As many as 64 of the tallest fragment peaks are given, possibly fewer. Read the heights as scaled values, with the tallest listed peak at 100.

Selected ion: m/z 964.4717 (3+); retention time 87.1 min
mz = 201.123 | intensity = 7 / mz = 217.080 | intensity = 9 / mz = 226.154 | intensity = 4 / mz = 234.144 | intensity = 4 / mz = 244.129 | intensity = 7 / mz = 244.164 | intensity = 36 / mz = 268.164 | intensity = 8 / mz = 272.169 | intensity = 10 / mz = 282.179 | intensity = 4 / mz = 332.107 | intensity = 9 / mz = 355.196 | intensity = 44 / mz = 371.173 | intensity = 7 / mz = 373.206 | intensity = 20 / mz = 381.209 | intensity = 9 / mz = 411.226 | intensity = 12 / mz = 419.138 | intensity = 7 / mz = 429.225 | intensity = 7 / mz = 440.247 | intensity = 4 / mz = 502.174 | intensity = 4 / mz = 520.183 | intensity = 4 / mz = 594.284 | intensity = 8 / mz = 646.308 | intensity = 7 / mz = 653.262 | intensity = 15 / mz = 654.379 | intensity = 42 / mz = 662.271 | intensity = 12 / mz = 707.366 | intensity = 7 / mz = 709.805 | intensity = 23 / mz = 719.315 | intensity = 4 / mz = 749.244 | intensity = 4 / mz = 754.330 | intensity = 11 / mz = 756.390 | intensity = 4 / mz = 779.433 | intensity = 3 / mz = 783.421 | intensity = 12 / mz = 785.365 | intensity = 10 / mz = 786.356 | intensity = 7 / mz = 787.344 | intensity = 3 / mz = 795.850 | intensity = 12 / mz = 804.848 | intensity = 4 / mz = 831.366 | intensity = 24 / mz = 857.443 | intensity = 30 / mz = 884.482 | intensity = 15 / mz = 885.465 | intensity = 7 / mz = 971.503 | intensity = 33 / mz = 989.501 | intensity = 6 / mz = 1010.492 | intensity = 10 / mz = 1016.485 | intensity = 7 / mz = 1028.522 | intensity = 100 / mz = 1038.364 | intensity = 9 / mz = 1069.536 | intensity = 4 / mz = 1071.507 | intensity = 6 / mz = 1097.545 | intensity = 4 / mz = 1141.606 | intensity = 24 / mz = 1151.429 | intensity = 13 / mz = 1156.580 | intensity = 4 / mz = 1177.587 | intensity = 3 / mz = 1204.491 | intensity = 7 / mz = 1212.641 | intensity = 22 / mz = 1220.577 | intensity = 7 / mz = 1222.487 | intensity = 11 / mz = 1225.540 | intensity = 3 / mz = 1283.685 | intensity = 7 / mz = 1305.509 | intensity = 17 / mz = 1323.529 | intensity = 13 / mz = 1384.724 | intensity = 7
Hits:
1. SEDSTGGDSMALATLATAALGSTEPAIEPK | 0.90
Modifications: none | Molecular formula: C120H199N31O49S | Theoretical neutral mass: 2890.3754 Da | Precursor mass error: +6.2 ppm | Matched intensity: 56% | Bond coverage: 17 of 29 | Measured neutral mass: 2890.393 Da | Order not shown by the fragments: S1-E2, G6-A11, L12-A13, L15-A16, S22-T23, P25-I27, P29-K30
Fragment ions:
- y2, 244.164
- y3, 373.206
- y6, 654.379
- y7, 783.421
- y9, 971.503
- y10, 1028.522
- y11, 1141.606
- y12, 1212.641
- y13, 1283.685
- y14, 1384.724
- b2, 217.080
- b3, 332.107
- b4, 419.138
- b5, 520.183
- b11, 1038.364
- b13, 1222.487
- b14, 1323.529
- y2-H2O, 226.154
- y3-H2O, 355.196
- y25-H2O^2+, 1177.587
- b5-H2O, 502.174
- b14-H2O, 1305.509
- internal-ATA, 244.129
- internal-PAI, 282.179

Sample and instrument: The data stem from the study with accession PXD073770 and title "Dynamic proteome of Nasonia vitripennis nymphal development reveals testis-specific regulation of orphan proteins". Sample origin: Nasonia vitripennis. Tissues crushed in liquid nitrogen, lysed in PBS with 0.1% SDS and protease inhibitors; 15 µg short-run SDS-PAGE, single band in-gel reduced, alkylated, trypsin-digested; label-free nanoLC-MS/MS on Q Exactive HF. Proteolytic enzyme: trypsin. Instrument used: Q Exactive HF.